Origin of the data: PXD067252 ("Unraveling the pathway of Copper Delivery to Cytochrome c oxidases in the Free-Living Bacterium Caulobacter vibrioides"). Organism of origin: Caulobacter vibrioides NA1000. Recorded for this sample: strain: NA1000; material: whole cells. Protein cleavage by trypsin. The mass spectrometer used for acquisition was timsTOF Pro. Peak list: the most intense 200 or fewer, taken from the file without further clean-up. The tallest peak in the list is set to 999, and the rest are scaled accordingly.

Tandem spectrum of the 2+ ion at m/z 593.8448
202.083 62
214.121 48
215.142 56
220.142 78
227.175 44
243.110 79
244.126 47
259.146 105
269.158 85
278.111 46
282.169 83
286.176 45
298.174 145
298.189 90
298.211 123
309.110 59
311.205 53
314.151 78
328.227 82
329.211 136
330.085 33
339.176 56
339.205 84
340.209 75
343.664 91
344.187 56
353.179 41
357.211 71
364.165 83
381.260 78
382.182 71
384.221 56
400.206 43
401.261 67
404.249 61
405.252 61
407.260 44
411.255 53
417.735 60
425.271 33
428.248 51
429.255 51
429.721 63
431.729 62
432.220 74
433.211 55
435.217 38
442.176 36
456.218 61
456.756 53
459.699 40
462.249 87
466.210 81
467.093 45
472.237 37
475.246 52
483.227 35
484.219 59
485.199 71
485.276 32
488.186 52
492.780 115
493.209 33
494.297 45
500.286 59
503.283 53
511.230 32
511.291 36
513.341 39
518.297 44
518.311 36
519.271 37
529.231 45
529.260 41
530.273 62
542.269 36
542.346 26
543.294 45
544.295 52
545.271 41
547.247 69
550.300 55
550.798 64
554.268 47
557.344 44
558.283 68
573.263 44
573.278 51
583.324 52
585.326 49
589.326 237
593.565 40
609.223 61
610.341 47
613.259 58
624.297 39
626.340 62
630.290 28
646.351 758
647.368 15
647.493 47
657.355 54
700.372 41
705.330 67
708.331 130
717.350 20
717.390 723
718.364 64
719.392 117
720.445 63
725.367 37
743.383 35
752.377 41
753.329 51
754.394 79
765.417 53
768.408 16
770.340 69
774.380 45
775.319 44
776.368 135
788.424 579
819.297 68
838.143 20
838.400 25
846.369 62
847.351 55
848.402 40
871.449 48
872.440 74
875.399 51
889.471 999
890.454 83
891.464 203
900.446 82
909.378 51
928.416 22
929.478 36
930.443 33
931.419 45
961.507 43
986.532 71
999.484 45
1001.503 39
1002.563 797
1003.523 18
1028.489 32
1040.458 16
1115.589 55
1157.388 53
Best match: AILTAAGANSGLK
Confidence in the match: high, 99%
Formula: C51H91N15O17
Share of listed intensity explained: 41%
Bonds covered: 8 of 12
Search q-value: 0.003
Protein's organism: Caulobacter vibrioides
Measured neutral mass: 1185.675 Da
Cleavage: one end was not made by the enzyme
Annotated peaks:
internal NS	202.08
internal IL	227.18
internal GAN	243.11
internal LTA	286.18
b3	298.21
internal LTAA	357.21
y4	404.25
y11-H2O²⁺	492.78
y5-H2O	500.29
y5	518.30
p-NH3²⁺	585.33
y6	589.33
y7	646.35
y8-NH3	700.37
y8	717.39
b9-H2O	765.42
y9	788.42
y10-H2O	871.45
y10-NH3	872.44
y10	889.47
y11	1002.56